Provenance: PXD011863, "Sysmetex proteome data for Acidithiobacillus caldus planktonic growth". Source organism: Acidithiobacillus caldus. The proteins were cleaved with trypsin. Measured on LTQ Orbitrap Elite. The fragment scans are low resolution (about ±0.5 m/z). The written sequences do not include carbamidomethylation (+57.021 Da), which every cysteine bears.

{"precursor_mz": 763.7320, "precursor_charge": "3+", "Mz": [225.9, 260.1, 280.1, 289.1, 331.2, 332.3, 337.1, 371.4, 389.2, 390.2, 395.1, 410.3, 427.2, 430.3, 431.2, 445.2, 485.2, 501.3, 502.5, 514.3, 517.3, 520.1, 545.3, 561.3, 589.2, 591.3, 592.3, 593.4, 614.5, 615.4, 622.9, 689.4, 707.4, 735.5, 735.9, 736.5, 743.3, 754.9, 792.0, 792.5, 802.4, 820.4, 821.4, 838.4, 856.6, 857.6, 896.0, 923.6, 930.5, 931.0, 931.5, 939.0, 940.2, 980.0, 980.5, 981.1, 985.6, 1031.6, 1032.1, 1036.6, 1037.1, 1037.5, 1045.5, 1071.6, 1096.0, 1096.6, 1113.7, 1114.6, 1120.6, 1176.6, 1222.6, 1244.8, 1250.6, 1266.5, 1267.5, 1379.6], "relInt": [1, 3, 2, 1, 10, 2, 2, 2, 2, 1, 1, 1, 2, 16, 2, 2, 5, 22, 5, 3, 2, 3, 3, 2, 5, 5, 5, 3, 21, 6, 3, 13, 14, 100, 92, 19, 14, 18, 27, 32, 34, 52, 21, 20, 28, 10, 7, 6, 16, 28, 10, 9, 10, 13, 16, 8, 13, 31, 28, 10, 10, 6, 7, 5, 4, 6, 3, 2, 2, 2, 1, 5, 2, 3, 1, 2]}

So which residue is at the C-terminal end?
The residue is lysine (K).

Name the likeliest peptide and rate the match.
1) SAGTQDFLPQMQEELLAVIAK	secure

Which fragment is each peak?
y3	331.2
y4	430.3
y5	501.3
y6	614.5
y8	856.6
y9	985.6
y10	1113.7
y11	1244.8
y11²⁺	622.9
y13²⁺	735.5
y14²⁺	792.0
b5	445.2
b7	707.4
b8	820.4
b10	1045.5
b11	1176.6
b15²⁺	838.4
b17²⁺	930.5
b18²⁺	980.0
b19²⁺	1036.6
b7-H2O	689.4
b8-H2O	802.4
b10-H2O²⁺	514.3
y4 isotope	431.2
y5 isotope	502.5
y6 isotope	615.4
b8 isotope	821.4
y8 isotope	857.6
y10 isotope	1114.6

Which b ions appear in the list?
b5, b7, b8, b10, b11, b15, b17, b18 and b19.

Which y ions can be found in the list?
y3, y4, y5, y6, y8, y9, y10, y11, y13 and y14.

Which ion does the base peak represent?
At m/z 735.5: y13²⁺, corresponding to the last 13 residues (PQMQEELLAVIAK), charge 2+.